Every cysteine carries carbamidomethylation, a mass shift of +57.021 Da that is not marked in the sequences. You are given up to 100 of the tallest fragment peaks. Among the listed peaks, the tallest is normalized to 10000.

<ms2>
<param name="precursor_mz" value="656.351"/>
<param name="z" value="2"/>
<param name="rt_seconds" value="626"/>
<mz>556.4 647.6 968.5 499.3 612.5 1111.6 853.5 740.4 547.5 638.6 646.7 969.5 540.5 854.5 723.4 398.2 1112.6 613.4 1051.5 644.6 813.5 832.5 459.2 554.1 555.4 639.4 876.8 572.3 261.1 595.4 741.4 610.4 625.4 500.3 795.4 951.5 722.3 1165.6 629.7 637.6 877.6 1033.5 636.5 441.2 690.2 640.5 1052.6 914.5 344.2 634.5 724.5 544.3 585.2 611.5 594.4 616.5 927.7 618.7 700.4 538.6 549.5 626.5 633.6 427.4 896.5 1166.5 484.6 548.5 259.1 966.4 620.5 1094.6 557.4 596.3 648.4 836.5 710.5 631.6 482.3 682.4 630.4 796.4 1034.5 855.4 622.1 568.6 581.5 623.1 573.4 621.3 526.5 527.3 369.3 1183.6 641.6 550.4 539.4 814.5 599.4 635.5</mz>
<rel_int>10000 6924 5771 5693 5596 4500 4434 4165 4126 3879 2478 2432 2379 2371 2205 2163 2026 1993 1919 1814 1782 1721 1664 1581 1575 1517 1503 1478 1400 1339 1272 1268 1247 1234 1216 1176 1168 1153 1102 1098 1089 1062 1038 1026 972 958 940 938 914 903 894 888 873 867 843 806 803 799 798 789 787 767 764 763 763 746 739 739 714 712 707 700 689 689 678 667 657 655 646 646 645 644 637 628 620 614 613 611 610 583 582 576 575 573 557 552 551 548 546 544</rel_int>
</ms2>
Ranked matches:
1) SLE(+14.02)DLQLTHNK [90%]
Modifications: methylation on E3 | Calculated monoisotopic mass: 1310.6830 Da | Explained intensity: 63% | Bond coverage: 9 of 10 | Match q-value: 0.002 | Protein match: Lumican (LUM, P51884) | Species: Homo sapiens | Precursor neutral mass: 1310.687 Da | Stretches of unproven order: S1-L2
Peak identities: 261.1 (y2), 344.2 (b3), 398.2 (y3), 427.4 (y7^2), 441.2 (b4-H2O), 459.2 (b4), 482.3 (y4-NH3), 499.3 (y4), 500.3 (y4+i), 544.3 (a5), 547.5 (y9-H2O^2), 556.4 (y9^2), 572.3 (b5), 573.4 (b5+i), 594.4 (y5-H2O), 612.5 (y5), 613.4 (y5+i), 647.6 (prec-H2O^2), 682.4 (b6-H2O), 700.4 (b6), 723.4 (y6-NH3), 724.5 (y6-NH3+i), 740.4 (y6), 741.4 (y6+i), 795.4 (b7-H2O), 813.5 (b7), 814.5 (b7+i), 836.5 (y7-NH3), 853.5 (y7), 854.5 (y7+i), 896.5 (b8-H2O), 914.5 (b8), 951.5 (y8-NH3), 968.5 (y8), 969.5 (y8+i), 1033.5 (b9-H2O), 1051.5 (b9), 1052.6 (b9+i), 1094.6 (y9-NH3), 1111.6 (y9), 1112.6 (y9+i), 1165.6 (b10), 1166.5 (b10+i)

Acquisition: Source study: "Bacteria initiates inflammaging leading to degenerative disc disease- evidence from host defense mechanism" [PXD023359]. The material is from Homo sapiens. Sample details: clinical group: herniated disc. Protein digestion was performed with trypsin. Spectra were acquired by CID fragmentation; the instrument was LTQ Orbitrap Velos. Low-resolution MS/MS; allow 0.5 m/z on fragment masses.